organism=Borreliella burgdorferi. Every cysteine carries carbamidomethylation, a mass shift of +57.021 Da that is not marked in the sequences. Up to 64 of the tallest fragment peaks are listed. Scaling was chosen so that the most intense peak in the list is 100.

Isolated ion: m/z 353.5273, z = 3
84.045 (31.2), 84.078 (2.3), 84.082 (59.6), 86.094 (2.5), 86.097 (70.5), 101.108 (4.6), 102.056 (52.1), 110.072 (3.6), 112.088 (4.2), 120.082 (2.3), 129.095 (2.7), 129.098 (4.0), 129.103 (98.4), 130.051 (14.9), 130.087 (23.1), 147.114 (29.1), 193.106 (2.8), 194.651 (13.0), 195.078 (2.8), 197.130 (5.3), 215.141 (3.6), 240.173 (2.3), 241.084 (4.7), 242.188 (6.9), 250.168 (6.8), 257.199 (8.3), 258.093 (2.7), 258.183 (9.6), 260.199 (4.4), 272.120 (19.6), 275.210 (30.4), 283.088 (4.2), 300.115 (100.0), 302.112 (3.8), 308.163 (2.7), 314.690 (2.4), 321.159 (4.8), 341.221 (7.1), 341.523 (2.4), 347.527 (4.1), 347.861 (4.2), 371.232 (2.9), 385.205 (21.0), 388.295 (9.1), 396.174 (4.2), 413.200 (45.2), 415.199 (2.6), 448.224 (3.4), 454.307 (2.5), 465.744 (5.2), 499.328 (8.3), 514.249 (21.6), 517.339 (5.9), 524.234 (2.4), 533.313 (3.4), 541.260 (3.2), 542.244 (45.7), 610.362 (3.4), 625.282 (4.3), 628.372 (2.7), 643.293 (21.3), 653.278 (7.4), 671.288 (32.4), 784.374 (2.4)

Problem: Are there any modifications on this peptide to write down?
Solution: Yes. Reportable: deamidation on N3.

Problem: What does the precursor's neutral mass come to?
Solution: Applying (m/z − 1.00728) × 3 yields 1057.560 Da.

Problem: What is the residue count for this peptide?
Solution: Its length is 9 residues.

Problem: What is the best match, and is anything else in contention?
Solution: IPN(deam)SEEKLK, probability 0.90

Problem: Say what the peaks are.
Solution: imm. E-H2O at 84.045 | imm. K-NH3 at 84.082 | imm. L/I at 86.097 | imm. K at 101.108 | imm. E at 102.056 | y(1)-H2O at 129.103 | y(1)-NH3 at 130.087 | y(1) at 147.114 | y(3) 2+ at 194.651 | y(2)-H2O at 242.188 | y(4)-H2O 2+ at 250.168 | y(2) at 260.199 | b(3)-H2O at 308.163 | y(5)-H2O 2+ at 314.690 | parent-H2O 3+ at 347.527 | parent-H2O 3+ isotope at 347.861 | int EKL at 371.232 | y(3) at 388.295 | b(8)-NH3 2+ at 448.224 | y(4)-H2O at 499.328 | a(5) at 514.249 | y(4) at 517.339 | b(5)-H2O at 524.234 | b(5) at 542.244 | y(5)-H2O at 628.372 | a(6) at 643.293 | b(6)-H2O at 653.278 | b(6) at 671.288